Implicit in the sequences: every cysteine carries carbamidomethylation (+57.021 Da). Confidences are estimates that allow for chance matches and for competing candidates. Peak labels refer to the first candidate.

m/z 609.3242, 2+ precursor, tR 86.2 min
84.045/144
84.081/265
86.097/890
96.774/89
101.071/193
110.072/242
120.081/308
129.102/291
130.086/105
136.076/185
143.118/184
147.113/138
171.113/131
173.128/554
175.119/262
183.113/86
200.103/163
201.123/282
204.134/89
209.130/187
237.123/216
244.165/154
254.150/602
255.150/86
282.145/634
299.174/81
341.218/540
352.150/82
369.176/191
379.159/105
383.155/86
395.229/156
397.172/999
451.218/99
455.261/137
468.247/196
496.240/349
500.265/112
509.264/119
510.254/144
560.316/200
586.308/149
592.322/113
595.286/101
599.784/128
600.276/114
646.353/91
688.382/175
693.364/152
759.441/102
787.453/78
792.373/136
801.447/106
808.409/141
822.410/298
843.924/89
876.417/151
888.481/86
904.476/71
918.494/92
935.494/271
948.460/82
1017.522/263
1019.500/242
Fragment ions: {"L/I immonium": 86.097, "a_2": 173.128, "b_2": 201.123, "K-NH3 immonium": 84.081, "y_8": 1017.522, "y_1": 175.119, "E-H2O immonium": 84.045, "y_8++": 509.264, "y_8-H2O++": 500.265, "y_6": 759.441, "y_5": 646.353, "y_7": 888.481, "b_2-H2O": 183.113}
Interpretation: TVEEIN[Deamidated]DLKR, probability 65% / none of these, probability 35%

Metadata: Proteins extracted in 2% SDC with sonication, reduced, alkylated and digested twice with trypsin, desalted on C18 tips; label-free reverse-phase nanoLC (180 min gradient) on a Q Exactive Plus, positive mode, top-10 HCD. Sample conditions: organism: Synechococcus; treatment: cyanophage infection. Proteolytic enzyme: trypsin. Fragmentation by HCD.